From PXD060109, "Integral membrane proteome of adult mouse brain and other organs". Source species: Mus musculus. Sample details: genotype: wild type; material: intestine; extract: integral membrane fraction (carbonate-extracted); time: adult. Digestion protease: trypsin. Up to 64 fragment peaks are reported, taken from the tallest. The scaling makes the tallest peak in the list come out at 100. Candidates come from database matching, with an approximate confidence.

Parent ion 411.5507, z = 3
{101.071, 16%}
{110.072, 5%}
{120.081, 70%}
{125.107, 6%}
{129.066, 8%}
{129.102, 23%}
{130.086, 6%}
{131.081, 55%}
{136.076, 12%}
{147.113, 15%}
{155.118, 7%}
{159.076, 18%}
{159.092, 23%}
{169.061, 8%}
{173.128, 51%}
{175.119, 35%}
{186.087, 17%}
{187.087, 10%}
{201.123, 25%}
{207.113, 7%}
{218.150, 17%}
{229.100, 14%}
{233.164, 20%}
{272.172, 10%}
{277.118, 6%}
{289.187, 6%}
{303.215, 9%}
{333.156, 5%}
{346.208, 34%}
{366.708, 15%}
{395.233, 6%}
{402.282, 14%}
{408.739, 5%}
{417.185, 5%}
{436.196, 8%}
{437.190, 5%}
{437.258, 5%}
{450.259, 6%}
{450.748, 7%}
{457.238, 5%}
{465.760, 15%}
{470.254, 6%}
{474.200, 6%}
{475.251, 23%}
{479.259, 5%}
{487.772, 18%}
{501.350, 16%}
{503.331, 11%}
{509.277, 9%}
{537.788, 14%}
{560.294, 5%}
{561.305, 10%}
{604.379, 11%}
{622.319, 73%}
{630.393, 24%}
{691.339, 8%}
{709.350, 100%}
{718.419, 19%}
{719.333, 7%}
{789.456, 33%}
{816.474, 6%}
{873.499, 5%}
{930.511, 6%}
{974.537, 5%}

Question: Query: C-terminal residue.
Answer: Arginine, symbol R.

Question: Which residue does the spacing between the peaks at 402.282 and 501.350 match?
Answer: The gap equals 99.068 and corresponds to valine (V), which has a residue mass of 99.068.

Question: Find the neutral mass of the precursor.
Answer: (m/z − 1.00728) × 3 = 1231.630 Da.

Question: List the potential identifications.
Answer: SAGSGGWEVVKR, 99%

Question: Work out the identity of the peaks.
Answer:
| m/z | ion |
|---|---|
| 131.08 | a2 |
| 175.12 | y1 |
| 630.39 | y5 |
| 159.09 | imm(W) |
| 159.08 | b2 |
| 501.35 | y4 |
| 465.76 | y8^2 |
| 402.28 | y3 |
| 537.79 | y10^2 |
| 509.28 | y9^2 |
| 303.22 | y2 |
| 816.47 | y6 |
| 930.51 | y8 |
| 873.50 | y7 |
| 408.74 | y6^2 |
Apparently also in the isolation window: IFGQANTSLKR (3+), giving y4 503.33, y5 604.38, y6 718.42, y7 789.46, y9 974.54